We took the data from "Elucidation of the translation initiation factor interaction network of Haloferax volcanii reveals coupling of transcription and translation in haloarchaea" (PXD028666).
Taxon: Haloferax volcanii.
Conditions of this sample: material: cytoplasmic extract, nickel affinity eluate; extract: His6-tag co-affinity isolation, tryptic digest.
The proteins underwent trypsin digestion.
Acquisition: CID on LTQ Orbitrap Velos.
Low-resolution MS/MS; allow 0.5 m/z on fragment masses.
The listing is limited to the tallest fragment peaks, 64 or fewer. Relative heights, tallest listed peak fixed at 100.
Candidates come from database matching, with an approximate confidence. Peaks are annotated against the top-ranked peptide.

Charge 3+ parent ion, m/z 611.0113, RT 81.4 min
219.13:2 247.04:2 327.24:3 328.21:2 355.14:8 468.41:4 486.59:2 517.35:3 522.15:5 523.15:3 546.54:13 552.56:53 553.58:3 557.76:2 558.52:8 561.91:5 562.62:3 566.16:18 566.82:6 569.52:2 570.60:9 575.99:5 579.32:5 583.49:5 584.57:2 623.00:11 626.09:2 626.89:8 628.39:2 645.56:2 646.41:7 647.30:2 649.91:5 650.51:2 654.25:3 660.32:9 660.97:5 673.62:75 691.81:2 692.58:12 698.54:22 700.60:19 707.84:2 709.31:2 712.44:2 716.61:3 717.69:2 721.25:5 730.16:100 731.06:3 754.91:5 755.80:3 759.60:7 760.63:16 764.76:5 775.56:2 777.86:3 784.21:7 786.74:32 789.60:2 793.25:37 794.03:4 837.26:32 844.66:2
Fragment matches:
ion	m/z
y(11)++	579.32
y(12)++	623.00
y(13)++	673.62
y(14)++	730.16
y(15)++	786.74
y(16)++	837.26
y(7)-H2O	698.54
y(11)-H2O++	570.60
b(11)++ or y(16)+++	558.52
Assignment: SATLLTSDVVQAEVAKAK
Conf.: 99%
Elemental formula: C79H139N21O28 | Monoisotopic mass: 1830.0098 Da | Mass error: +1.2 ppm | Share of listed intensity explained: 46% | Bonds covered: 6 of 17 | From protein: ATPase (cpaF, A0A6C0UNM1) | Protein's organism: Haloferax volcanii | Stretches of unproven order: S1-A2, D8-K18